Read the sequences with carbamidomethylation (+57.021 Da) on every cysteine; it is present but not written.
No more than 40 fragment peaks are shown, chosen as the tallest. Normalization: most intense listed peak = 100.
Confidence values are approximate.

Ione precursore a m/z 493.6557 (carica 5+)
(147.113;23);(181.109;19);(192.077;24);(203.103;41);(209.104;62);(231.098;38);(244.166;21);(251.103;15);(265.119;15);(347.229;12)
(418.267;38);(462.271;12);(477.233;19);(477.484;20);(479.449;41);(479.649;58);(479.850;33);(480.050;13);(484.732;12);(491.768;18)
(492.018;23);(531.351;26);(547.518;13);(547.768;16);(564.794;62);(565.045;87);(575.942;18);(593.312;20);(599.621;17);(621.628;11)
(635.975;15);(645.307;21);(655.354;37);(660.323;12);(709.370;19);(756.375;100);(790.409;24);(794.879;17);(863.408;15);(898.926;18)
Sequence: AHYEPADRAREVQWSHLASLK
Confidence in the match: strong
Modified residues: none; Share of listed intensity explained: 38%; Cleavages seen: 8 of 20; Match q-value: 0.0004; Protein's organism: Homo sapiens; Observed mass: 2463.242 Da; Stretches of unproven order: Y3-E4, P5-S15, S19-L20
Assigned peaks:
* 147.11 = y1
* 181.11 = a2
* 209.10 = b2
* 347.23 = y3
* 418.27 = y4
* 479.45 = y20^5
* 479.65 = y20^5 iso1
* 479.85 = y20^5 iso2
* 480.05 = y20^5 iso3
* 531.35 = y5
* 599.62 = b15^3
* 645.31 = b16^3
* 655.35 = y17^3
* 898.93 = b15^2

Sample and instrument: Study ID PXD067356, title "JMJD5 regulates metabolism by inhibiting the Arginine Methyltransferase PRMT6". Organisms in this study: Homo sapiens and Mus musculus. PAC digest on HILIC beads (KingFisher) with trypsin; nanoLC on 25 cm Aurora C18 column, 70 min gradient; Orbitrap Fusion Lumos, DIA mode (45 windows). Recorded for this sample: genotype: JMJD5 catalytically dead mutant. enzyme=trypsin. Acquisition details: instrument Orbitrap Fusion Lumos, fragmentation HCD.